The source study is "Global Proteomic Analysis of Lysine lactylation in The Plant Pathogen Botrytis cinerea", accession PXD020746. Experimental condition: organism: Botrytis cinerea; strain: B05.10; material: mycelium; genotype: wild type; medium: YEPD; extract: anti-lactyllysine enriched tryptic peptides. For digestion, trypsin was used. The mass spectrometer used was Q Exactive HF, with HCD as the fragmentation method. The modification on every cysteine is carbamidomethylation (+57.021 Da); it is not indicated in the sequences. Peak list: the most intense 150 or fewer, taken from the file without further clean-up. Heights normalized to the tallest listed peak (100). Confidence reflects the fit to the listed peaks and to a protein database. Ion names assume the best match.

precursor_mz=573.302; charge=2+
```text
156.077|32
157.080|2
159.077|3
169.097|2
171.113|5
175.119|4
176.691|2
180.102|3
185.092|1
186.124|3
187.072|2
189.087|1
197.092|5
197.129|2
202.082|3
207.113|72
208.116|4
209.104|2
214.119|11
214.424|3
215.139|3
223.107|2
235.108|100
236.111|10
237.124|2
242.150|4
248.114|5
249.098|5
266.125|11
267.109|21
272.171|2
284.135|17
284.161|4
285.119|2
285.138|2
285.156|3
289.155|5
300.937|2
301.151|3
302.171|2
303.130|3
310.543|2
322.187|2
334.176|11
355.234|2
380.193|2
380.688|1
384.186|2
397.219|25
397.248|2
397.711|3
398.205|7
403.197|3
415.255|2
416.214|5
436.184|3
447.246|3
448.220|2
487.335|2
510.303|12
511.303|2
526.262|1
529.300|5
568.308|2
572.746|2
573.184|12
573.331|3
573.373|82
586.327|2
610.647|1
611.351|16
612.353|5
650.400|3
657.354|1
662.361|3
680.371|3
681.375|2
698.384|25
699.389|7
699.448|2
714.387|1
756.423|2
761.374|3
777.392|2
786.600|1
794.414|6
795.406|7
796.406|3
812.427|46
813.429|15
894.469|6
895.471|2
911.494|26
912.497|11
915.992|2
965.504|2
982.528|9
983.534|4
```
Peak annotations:
b2	235.11
a2	207.11
y7	812.43
y1	156.08
y8	911.49
y6	698.38
y3	397.22
y2-NH3	267.11
y2	284.14
y5	611.35
y7 13C	813.43
y4	510.30
y2-H2O	266.13
y8 13C	912.50
int VN	214.12
b3	334.18
b2 13C	236.11
y9	982.53
y7-NH3	795.41
y7-NH3^2	398.21
y6 13C	699.39
y8-NH3	894.47
y7-H2O	794.41
int AV	171.11
int NSTI	416.21
y5 13C	612.35
y9 13C	983.53
a2 13C	208.12
int IQ	242.15
int STI-H2O	284.16
y6-H2O	680.37
int TI	215.14
int NS	202.08
y7-NH3 13C	796.41
y8-H2O^2	447.25
y7-H2O^2	397.71
int VN-CO	186.12
int NST	303.13
int AVN	285.16
int VNS	301.15
y4 13C	511.30
int STI	302.17
y8-NH3 13C	895.47
int NST-H2O	285.12
y3-NH3	380.19
int STII	415.26
y9-NH3	965.50
int TI-H2O	197.13
b4	448.22
y2 13C	285.14
y1 13C	157.08
int IIQ	355.23
y6-H2O 13C	681.38
int ST	189.09
Likeliest peptide: YAVNSTIIQH, confident
Modified residues: none
Elemental formula: C51H80N14O16
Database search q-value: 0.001
Residues whose order the peaks leave open: none